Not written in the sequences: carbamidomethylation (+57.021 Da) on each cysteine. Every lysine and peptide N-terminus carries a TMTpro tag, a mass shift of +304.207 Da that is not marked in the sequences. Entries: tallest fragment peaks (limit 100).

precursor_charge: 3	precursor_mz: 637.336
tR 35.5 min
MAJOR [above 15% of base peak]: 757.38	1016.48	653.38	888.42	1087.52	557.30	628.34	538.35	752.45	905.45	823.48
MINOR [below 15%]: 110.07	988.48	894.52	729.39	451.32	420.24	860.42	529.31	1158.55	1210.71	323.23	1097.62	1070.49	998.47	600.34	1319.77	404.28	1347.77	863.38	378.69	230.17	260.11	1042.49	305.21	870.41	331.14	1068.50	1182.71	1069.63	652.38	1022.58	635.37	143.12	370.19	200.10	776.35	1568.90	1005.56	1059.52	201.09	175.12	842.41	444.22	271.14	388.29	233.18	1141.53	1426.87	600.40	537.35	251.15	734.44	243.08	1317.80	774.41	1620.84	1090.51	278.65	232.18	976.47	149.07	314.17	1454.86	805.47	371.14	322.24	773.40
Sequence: DHAEMQAAVDSK, 99%
Monoisotopic mass: 1908.9861 Da | Organism: Rattus norvegicus | Observed mass: 1908.986 Da
Annotation: 451.32 is y1 +K; 538.35 is y2 +S; 653.38 is y3 +D; 752.45 is y4 +V; 823.48 is y5 +A; 894.52 is y6 +A; 1022.58 is y7 +Q; 420.24 is b1 +D; 557.30 is b2 +H; 628.34 is b3 +A; 757.38 is b4 +E; 888.42 is b5 +M; 1016.48 is b6 +Q; 1087.52 is b7 +A; 1158.55 is b8 +A; 635.37 is y3-H2O; 734.44 is y4-H2O; 805.47 is y5-H2O; 1005.56 is y7-NH3; 370.19 is b4-H2O 2+; 870.41 is b5-H2O; 998.47 is b6-H2O; 1070.49 is b7-NH3; 1141.53 is b8-NH3; 529.31 is a2; 600.34 is a3; 729.39 is a4; 860.42 is a5; 988.48 is a6; 1059.52 is a7; 200.10 is internal QA; 201.09 is internal AE; 260.11 is internal MQ; 271.14 is internal QAA; 331.14 is internal MQA; 110.07 is H immonium; 305.21 is tag ion

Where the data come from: Sample species: Rattus norvegicus. Recorded for this sample: material: hippocampus; time: young adult (8 weeks old at start); tmt mix: ethanol gavage and water gavage rats; fraction: 14. Cleaved with trypsin. The spectra were recorded on Q Exactive HF.